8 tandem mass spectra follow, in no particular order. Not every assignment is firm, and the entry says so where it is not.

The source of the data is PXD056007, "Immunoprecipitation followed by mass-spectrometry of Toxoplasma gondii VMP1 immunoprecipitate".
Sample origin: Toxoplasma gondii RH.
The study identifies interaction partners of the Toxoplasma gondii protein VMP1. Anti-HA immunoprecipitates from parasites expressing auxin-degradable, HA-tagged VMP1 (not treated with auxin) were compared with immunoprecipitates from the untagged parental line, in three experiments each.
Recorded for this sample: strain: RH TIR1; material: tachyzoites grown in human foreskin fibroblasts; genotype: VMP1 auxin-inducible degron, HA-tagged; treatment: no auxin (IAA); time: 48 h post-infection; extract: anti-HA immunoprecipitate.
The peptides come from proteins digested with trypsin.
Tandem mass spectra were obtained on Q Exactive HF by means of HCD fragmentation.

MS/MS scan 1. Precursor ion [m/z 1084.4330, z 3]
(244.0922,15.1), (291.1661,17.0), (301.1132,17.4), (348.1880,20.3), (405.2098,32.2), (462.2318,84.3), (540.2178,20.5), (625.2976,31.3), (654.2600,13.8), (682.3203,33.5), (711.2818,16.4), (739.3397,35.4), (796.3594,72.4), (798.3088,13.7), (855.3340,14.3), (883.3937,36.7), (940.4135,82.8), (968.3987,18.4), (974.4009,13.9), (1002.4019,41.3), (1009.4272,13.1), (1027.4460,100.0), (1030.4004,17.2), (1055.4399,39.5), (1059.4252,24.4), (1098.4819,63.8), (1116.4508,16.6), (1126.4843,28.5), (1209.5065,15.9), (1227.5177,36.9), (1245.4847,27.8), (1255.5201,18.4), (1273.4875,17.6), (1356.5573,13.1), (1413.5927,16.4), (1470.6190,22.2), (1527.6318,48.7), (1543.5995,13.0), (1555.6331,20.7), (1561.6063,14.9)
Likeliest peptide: unassigned

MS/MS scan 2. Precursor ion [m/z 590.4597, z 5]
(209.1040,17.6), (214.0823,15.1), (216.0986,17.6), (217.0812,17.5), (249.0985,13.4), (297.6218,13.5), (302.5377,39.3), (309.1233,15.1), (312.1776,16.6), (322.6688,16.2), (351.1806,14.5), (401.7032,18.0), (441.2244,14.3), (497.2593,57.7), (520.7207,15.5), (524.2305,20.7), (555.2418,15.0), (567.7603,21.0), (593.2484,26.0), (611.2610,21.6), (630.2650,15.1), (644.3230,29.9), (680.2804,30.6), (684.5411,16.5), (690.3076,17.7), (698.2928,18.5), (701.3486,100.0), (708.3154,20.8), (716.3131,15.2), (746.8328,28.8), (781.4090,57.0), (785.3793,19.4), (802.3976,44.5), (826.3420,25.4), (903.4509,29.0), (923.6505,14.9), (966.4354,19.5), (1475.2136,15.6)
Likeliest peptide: GQHGSGSSQSSGYGQHGSSSGQTTGFGQHR 90%
Fragment ions:
(209.1040,17.6) (?), (214.0823,15.1) (?), (216.0986,17.6) (SQ internal), (217.0812,17.5) (?), (249.0985,13.4) (?), (297.6218,13.5) (b7-NH3^2), (302.5377,39.3) (?), (309.1233,15.1) (?), (312.1776,16.6) (y2), (322.6688,16.2) (y5^2), (351.1806,14.5) (y6^2), (401.7032,18.0) (y7^2), (441.2244,14.3) (?), (497.2593,57.7) (y4), (520.7207,15.5) (?), (524.2305,20.7) (b6), (555.2418,15.0) (?), (567.7603,21.0) (?), (593.2484,26.0) (b7-H2O), (611.2610,21.6) (b7), (630.2650,15.1) (b14-H2O^2), (644.3230,29.9) (y5), (680.2804,30.6) (b8-H2O), (684.5411,16.5) (?), (690.3076,17.7) (?), (698.2928,18.5) (b8), (701.3486,100.0) (y6), (708.3154,20.8) (y21^3), (716.3131,15.2) (?), (746.8328,28.8) (?), (781.4090,57.0) (?), (785.3793,19.4) (y7-NH3), (802.3976,44.5) (y7), (826.3420,25.4) (b9), (903.4509,29.0) (y8), (923.6505,14.9) (?), (966.4354,19.5) (y19-NH3^2), (1475.2136,15.6) (?)

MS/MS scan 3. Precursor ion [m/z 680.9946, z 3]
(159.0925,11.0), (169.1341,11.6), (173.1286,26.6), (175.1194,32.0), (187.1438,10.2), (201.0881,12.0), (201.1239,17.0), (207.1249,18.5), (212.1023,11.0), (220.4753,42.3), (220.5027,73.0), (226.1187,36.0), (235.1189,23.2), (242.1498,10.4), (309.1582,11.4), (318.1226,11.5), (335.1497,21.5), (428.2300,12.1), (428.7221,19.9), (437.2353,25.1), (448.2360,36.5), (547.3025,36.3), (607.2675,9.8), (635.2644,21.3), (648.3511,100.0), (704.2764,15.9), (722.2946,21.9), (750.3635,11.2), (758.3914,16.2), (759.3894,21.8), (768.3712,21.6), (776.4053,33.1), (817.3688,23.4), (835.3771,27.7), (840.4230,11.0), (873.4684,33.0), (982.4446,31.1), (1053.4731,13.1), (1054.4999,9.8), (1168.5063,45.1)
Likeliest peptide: C[+39.9949]GSLPHSLFADPQTVIC[+57.0215]R 65%
Fragment ions:
(159.0925,11.0) (?), (169.1341,11.6) (?), (173.1286,26.6) (SL-CO internal), (175.1194,32.0) (y1), (187.1438,10.2) (?), (201.0881,12.0) (?), (201.1239,17.0) (SL internal), (207.1249,18.5) (PH-CO internal), (212.1023,11.0) (?), (220.4753,42.3) (?), (220.5027,73.0) (?), (226.1187,36.0) (PQ internal), (235.1189,23.2) (PH internal), (242.1498,10.4) (?), (309.1582,11.4) (?), (318.1226,11.5) (y2-NH3), (335.1497,21.5) (y2), (428.2300,12.1) (y7-H2O^2), (428.7221,19.9) (y7-NH3^2), (437.2353,25.1) (y7^2), (448.2360,36.5) (y3), (547.3025,36.3) (y4), (607.2675,9.8) (a6), (635.2644,21.3) (b6), (648.3511,100.0) (y5), (704.2764,15.9) (b7-H2O), (722.2946,21.9) (b7), (750.3635,11.2) (?), (758.3914,16.2) (y6-H2O), (759.3894,21.8) (y6-NH3), (768.3712,21.6) (?), (776.4053,33.1) (y6), (817.3688,23.4) (b8-H2O), (835.3771,27.7) (b8), (840.4230,11.0) (?), (873.4684,33.0) (y7), (982.4446,31.1) (b9), (1053.4731,13.1) (b10), (1054.4999,9.8) (?), (1168.5063,45.1) (b11)

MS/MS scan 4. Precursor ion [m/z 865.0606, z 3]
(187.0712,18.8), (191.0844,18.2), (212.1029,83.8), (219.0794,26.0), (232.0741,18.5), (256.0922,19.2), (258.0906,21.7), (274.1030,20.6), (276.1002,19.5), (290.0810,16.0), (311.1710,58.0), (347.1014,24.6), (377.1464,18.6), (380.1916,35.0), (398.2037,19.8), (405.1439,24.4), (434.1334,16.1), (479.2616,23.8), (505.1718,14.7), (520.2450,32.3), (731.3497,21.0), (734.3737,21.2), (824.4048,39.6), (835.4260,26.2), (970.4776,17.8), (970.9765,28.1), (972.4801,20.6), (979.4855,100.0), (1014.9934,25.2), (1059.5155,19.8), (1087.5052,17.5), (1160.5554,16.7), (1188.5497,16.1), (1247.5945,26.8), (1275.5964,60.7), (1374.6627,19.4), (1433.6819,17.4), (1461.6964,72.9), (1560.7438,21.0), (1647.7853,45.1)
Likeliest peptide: MSGEC[+57.0215]APNVSVSVS[+27.9949]TSHTTISGGGSR 35%; else MSGEC[+57.0215]APNVSVSVST[+27.9949]SHTTISGGGSR 30%; else MSGEC[+57.0215]APNVSVSVSTS[+27.9949]HTTISGGGSR 20%
Same sequence; the site is what is uncertain.
Fragment ions for the leading candidate:
(187.0712,18.8) (GE internal), (191.0844,18.2) (a2), (212.1029,83.8) (PN internal), (219.0794,26.0) (b2), (232.0741,18.5) (C[+57.0215]A internal), (256.0922,19.2) (SGE-H2O internal), (258.0906,21.7) (b3-H2O), (274.1030,20.6) (SGE internal), (276.1002,19.5) (b3), (290.0810,16.0) (EC[+57.0215] internal), (311.1710,58.0) (PNV internal), (347.1014,24.6) (GEC[+57.0215] internal), (377.1464,18.6) (a4), (380.1916,35.0) (?), (398.2037,19.8) (PNVS internal), (405.1439,24.4) (b4), (434.1334,16.1) (SGEC[+57.0215] internal), (479.2616,23.8) (?), (505.1718,14.7) (?), (520.2450,32.3) (y6), (731.3497,21.0) (y15^2), (734.3737,21.2) (y8), (824.4048,39.6) (y17^2), (835.4260,26.2) (y9), (970.4776,17.8) (y20-H2O^2), (970.9765,28.1) (y20-NH3^2), (972.4801,20.6) (y10), (979.4855,100.0) (y20^2), (1014.9934,25.2) (y21^2), (1059.5155,19.8) (y11), (1087.5052,17.5) (?), (1160.5554,16.7) (y12), (1188.5497,16.1) (?), (1247.5945,26.8) (?), (1275.5964,60.7) (y13), (1374.6627,19.4) (y14), (1433.6819,17.4) (?), (1461.6964,72.9) (y15), (1560.7438,21.0) (y16), (1647.7853,45.1) (y17)

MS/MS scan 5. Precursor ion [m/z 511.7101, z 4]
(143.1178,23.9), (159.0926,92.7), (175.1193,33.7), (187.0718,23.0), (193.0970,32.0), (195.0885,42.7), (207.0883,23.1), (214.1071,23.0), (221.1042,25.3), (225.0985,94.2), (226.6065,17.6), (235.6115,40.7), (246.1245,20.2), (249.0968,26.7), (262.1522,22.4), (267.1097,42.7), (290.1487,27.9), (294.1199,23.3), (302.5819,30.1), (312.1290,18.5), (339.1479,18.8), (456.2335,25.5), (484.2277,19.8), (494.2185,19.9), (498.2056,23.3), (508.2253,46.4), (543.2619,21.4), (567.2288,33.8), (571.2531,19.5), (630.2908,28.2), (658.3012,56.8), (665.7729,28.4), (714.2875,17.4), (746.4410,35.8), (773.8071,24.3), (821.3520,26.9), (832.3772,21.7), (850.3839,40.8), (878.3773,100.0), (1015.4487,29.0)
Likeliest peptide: HSSWSEGEEHGYS[+27.9949]SGHSR 40%; else HSSWSEGEEHGYSSGHS[+27.9949]R 25%; else HSSWSEGEEHGYSS[+27.9949]GHSR 20%
Same sequence; the site is what is uncertain.
Fragment ions for the leading candidate:
(143.1178,23.9) (?), (159.0926,92.7) (imm W), (175.1193,33.7) (y1), (187.0718,23.0) (EG internal), (193.0970,32.0) (?), (195.0885,42.7) (HG internal), (207.0883,23.1) (b2-H2O), (214.1071,23.0) (?), (221.1042,25.3) (?), (225.0985,94.2) (b2), (226.6065,17.6) (?), (235.6115,40.7) (?), (246.1245,20.2) (?), (249.0968,26.7) (EH-H2O internal), (262.1522,22.4) (y2), (267.1097,42.7) (EH internal), (290.1487,27.9) (?), (294.1199,23.3) (b3-H2O), (302.5819,30.1) (?), (312.1290,18.5) (b3), (339.1479,18.8) (y9^3), (456.2335,25.5) (y4), (484.2277,19.8) (?), (494.2185,19.9) (?), (498.2056,23.3) (b4), (508.2253,46.4) (y9^2), (543.2619,21.4) (y5), (567.2288,33.8) (b5-H2O), (571.2531,19.5) (?), (630.2908,28.2) (?), (658.3012,56.8) (y6), (665.7729,28.4) (y12^2), (714.2875,17.4) (b6), (746.4410,35.8) (?), (773.8071,24.3) (y14^2), (821.3520,26.9) (y7), (832.3772,21.7) (?), (850.3839,40.8) (?), (878.3773,100.0) (y8), (1015.4487,29.0) (y9)

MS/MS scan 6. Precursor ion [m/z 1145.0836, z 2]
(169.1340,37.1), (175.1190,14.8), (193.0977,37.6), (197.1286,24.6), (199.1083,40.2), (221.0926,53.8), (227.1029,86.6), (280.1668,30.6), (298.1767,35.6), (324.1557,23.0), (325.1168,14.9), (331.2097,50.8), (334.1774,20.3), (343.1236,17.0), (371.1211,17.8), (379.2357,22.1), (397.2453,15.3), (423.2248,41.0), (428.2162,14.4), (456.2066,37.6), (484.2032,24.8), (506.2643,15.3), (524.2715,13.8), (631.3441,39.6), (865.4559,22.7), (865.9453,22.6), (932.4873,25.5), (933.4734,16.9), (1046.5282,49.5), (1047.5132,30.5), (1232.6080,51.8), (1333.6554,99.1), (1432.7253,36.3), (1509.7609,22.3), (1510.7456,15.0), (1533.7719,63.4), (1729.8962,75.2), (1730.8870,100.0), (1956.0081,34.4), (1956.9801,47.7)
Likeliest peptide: GYLPEPVTVTWNS[+27.9949]GTLTNGVR 30%; else GYLPEPVTVTWNSGT[+27.9949]LTNGVR 30%; else GYLPEPVTVTWNSGTLT[+27.9949]NGVR 30%
Same sequence; the site is what is uncertain.
Fragment ions for the leading candidate:
(169.1340,37.1) (PV-CO internal), (175.1190,14.8) (y1), (193.0977,37.6) (a2), (197.1286,24.6) (PV internal), (199.1083,40.2) (PE-CO internal), (221.0926,53.8) (b2), (227.1029,86.6) (PE internal), (280.1668,30.6) (PVT-H2O internal), (298.1767,35.6) (PVT internal), (324.1557,23.0) (PEP internal), (325.1168,14.9) (?), (331.2097,50.8) (y3), (334.1774,20.3) (b3), (343.1236,17.0) (?), (371.1211,17.8) (?), (379.2357,22.1) (?), (397.2453,15.3) (PVTV internal), (423.2248,41.0) (PEPV internal), (428.2162,14.4) (?), (456.2066,37.6) (?), (484.2032,24.8) (?), (506.2643,15.3) (?), (524.2715,13.8) (PEPVT internal), (631.3441,39.6) (?), (865.4559,22.7) (y16^2), (865.9453,22.6) (?), (932.4873,25.5) (y9), (933.4734,16.9) (?), (1046.5282,49.5) (y10), (1047.5132,30.5) (?), (1232.6080,51.8) (y11), (1333.6554,99.1) (y12), (1432.7253,36.3) (y13), (1509.7609,22.3) (?), (1510.7456,15.0) (?), (1533.7719,63.4) (y14), (1729.8962,75.2) (y16), (1730.8870,100.0) (y16 isotope), (1956.0081,34.4) (y18), (1956.9801,47.7) (?)

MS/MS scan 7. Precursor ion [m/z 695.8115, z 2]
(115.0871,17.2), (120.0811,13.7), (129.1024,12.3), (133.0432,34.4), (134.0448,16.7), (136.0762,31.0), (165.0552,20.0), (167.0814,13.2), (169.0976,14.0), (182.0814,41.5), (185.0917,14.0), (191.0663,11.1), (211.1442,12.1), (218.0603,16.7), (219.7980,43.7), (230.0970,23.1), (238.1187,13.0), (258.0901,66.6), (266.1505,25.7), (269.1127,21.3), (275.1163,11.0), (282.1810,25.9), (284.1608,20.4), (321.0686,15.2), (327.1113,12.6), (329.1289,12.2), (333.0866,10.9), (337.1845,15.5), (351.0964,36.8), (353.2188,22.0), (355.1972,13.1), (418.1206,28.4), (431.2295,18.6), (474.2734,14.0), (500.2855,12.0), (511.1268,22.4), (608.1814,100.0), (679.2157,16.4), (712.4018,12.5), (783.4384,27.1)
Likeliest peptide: APSVFPLAPC[+57.0215]C[+57.0215]GD 99%
Fragment ions:
(115.0871,17.2) (?), (120.0811,13.7) (imm F), (129.1024,12.3) (?), (133.0432,34.4) (imm C(cam)), (134.0448,16.7) (y1), (136.0762,31.0) (?), (165.0552,20.0) (?), (167.0814,13.2) (?), (169.0976,14.0) (b2), (182.0814,41.5) (?), (185.0917,14.0) (?), (191.0663,11.1) (y2), (211.1442,12.1) (?), (218.0603,16.7) (?), (219.7980,43.7) (?), (230.0970,23.1) (?), (238.1187,13.0) (b3-H2O), (258.0901,66.6) (?), (266.1505,25.7) (PSV-H2O internal), (269.1127,21.3) (?), (275.1163,11.0) (?), (282.1810,25.9) (PLA internal), (284.1608,20.4) (PSV internal), (321.0686,15.2) (?), (327.1113,12.6) (?), (329.1289,12.2) (APC[+57.0215] internal), (333.0866,10.9) (y3-H2O), (337.1845,15.5) (b4-H2O), (351.0964,36.8) (y3), (353.2188,22.0) (?), (355.1972,13.1) (b4), (418.1206,28.4) (PC[+57.0215]C[+57.0215] internal), (431.2295,18.6) (PSVF internal), (474.2734,14.0) (?), (500.2855,12.0) (?), (511.1268,22.4) (y4), (608.1814,100.0) (y5), (679.2157,16.4) (y6), (712.4018,12.5) (b7), (783.4384,27.1) (b8)

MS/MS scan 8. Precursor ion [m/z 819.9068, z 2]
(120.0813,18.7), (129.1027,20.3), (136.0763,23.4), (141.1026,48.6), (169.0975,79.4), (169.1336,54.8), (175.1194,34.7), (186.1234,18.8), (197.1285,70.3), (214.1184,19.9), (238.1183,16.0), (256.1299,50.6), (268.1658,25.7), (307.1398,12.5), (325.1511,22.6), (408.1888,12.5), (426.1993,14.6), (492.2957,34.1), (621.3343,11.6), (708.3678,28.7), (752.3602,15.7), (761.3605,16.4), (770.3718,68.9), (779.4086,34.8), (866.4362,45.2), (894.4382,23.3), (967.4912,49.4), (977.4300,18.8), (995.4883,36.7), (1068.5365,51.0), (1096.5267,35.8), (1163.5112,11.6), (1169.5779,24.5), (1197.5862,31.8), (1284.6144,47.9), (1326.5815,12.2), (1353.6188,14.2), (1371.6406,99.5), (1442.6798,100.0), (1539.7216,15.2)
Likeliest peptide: VPASS[+27.9949]TTTSASEGIFR 35%; else VPASST[+27.9949]TTSASEGIFR 20%; else VPASSTT[+27.9949]TSASEGIFR 15%; else VPASSTTT[+27.9949]SASEGIFR 10%
Same sequence; the site is what is uncertain.
Fragment ions for the leading candidate:
(120.0813,18.7) (imm F), (129.1027,20.3) (?), (136.0763,23.4) (?), (141.1026,48.6) (PA-CO internal), (169.0975,79.4) (PA internal), (169.1336,54.8) (a2), (175.1194,34.7) (y1), (186.1234,18.8) (?), (197.1285,70.3) (b2), (214.1184,19.9) (?), (238.1183,16.0) (PAS-H2O internal), (256.1299,50.6) (PAS internal), (268.1658,25.7) (b3), (307.1398,12.5) (?), (325.1511,22.6) (?), (408.1888,12.5) (?), (426.1993,14.6) (?), (492.2957,34.1) (y4), (621.3343,11.6) (y5), (708.3678,28.7) (y6), (752.3602,15.7) (?), (761.3605,16.4) (y15-H2O^2), (770.3718,68.9) (y15^2), (779.4086,34.8) (y7), (866.4362,45.2) (y8), (894.4382,23.3) (?), (967.4912,49.4) (y9), (977.4300,18.8) (?), (995.4883,36.7) (?), (1068.5365,51.0) (y10), (1096.5267,35.8) (?), (1163.5112,11.6) (?), (1169.5779,24.5) (y11), (1197.5862,31.8) (?), (1284.6144,47.9) (y12), (1326.5815,12.2) (?), (1353.6188,14.2) (y13-H2O), (1371.6406,99.5) (y13), (1442.6798,100.0) (y14), (1539.7216,15.2) (y15)